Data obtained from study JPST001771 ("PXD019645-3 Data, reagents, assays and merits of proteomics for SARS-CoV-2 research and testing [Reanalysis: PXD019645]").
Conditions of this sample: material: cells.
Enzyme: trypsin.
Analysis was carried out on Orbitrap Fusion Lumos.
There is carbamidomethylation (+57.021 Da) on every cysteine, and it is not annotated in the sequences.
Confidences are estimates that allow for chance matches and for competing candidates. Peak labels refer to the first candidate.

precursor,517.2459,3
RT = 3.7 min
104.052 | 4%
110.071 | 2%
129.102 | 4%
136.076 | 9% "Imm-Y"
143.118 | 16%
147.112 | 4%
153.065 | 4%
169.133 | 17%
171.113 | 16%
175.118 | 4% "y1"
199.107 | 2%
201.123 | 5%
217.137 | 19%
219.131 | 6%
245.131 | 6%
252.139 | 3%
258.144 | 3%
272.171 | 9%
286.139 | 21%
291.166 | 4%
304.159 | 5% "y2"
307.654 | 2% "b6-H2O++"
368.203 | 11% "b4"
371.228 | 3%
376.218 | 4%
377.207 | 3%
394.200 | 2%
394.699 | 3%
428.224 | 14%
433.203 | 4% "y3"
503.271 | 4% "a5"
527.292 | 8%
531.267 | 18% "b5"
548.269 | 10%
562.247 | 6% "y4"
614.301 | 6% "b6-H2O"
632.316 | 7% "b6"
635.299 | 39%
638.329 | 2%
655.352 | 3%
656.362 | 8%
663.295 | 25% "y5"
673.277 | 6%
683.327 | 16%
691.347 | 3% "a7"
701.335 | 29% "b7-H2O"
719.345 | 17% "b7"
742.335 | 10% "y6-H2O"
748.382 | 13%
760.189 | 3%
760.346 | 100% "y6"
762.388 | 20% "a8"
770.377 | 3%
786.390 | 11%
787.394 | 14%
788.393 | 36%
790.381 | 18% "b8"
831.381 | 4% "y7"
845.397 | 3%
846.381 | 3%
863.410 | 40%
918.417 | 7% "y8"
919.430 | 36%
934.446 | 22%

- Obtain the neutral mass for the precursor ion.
  Subtract 1.00728 from the m/z and multiply the result by 3: 1548.716 Da.

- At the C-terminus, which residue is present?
  R, arginine.

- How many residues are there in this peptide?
  14 residues long.

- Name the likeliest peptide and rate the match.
  - RGPGYTSAPTEEER - almost certain, 99%

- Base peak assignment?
  That peak, m/z 760.346, is y6: the last 6 residues (PTEEER), charge 1+.